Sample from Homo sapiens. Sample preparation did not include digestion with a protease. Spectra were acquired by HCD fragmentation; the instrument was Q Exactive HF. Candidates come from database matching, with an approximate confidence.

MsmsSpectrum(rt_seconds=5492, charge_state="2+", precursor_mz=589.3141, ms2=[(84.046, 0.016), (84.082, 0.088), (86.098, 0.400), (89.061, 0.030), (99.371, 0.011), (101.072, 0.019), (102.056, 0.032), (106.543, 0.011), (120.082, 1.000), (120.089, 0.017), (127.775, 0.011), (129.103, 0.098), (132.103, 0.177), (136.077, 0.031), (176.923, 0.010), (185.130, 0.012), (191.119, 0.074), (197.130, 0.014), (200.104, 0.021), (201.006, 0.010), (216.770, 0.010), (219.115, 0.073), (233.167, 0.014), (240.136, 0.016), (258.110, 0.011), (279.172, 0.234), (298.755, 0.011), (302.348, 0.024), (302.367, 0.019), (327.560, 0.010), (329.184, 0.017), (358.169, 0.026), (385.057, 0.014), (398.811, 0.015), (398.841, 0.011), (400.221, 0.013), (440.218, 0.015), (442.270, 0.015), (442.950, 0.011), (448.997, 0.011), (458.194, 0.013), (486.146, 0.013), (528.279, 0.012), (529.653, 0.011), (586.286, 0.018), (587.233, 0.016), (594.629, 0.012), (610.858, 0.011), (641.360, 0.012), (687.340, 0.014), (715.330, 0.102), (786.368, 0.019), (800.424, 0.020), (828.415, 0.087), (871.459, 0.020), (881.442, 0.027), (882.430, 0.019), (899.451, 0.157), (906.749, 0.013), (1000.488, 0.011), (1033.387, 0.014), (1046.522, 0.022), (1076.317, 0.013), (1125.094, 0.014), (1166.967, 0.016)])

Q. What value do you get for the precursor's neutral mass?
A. 1176.614 Da, i.e. (m/z − 1.00728) × 2.

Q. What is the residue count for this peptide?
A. The peptide has 10 residues.

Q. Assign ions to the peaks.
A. 132.10 -> y1, 279.17 -> y2, 329.18 -> b3, 586.29 -> b5, 715.33 -> b6, 358.17 -> b6++, 828.42 -> b7, 899.45 -> b8, 1046.52 -> b9, 240.14 -> b2-H2O, 440.22 -> b4-NH3, 881.44 -> b8-H2O, 882.43 -> b8-NH3, 687.34 -> a6, 800.42 -> a7, 871.46 -> a8, 185.13 -> IA internal, 191.12 -> AF-CO internal, 200.10 -> AQ internal, 219.12 -> AF internal, 258.11 -> QE internal, 458.19 -> EAQE internal, 84.05 -> immonium E-H2O, 84.08 -> immonium K-NH3, 86.10 -> immonium L/I, 101.07 -> immonium Q, 102.06 -> immonium E, 120.08 -> immonium F

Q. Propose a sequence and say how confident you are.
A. KEAQEEIAFL 0.99

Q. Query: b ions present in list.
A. b3, b5, b6, b7, b8 and b9.

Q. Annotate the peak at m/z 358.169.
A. m/z 358.169, ion b6++, the first 6 residues (KEAQEE), charge 2+.